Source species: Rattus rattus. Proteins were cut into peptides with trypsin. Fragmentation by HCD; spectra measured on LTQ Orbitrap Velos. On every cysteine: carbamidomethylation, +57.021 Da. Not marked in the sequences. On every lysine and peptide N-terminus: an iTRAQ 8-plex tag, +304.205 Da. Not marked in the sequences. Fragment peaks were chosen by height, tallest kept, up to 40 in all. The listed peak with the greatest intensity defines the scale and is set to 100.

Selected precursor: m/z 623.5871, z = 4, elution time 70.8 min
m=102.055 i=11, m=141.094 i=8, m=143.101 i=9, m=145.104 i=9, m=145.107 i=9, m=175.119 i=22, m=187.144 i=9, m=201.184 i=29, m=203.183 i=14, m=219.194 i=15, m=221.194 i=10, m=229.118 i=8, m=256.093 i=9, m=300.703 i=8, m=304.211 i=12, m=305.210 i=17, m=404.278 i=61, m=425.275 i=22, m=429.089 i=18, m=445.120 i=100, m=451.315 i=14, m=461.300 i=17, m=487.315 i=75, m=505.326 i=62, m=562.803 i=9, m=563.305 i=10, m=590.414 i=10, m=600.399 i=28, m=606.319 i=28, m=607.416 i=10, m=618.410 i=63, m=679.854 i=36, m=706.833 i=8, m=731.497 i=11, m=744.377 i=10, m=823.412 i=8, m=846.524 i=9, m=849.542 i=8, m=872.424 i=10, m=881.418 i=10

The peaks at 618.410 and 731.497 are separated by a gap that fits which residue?
Difference 113.087, in line with leucine or isoleucine (L/I) (residue mass 113.084).

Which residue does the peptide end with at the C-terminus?
Arginine, written R.

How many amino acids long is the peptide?
The peptide is 16 residues long.

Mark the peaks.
{"175.12": "y1 +R", "607.42": "y2 +K", "304.21": "y2(2+)", "849.54": "y4 +LE", "425.28": "y4(2+)", "562.80": "y6(2+) +CD", "606.32": "y7(2+) +S", "679.85": "y8(2+) +F", "744.38": "y9(2+) +E", "823.41": "y11(2+) +GT", "404.28": "b1 +V", "505.33": "b2 +T", "618.41": "b3 +L", "731.50": "b4 +L", "846.52": "b5 +D", "487.32": "b2-H2O", "600.40": "b3-H2O", "590.41": "a3", "229.12": "int(LD)", "102.06": "immonium E", "305.21": "tag ion", "563.31": "y6(2+)+i"}

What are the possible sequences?
* VTLLDGTEFSCDLEKR: 99%

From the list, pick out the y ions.
y1, y2, y4, y6, y7, y8, y9 and y11.

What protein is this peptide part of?
Erythrocyte membrane protein band 4.1-like 2 (Epb41l2, A0A0G2K162, Rattus norvegicus), residues 217 to 232.

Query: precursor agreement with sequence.
The computed m/z is 623.5885; the error is therefore -2.3 ppm.

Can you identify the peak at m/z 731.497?
mz=731.497; ion=b4; description=the first 4 residues (VTLL), charge 1+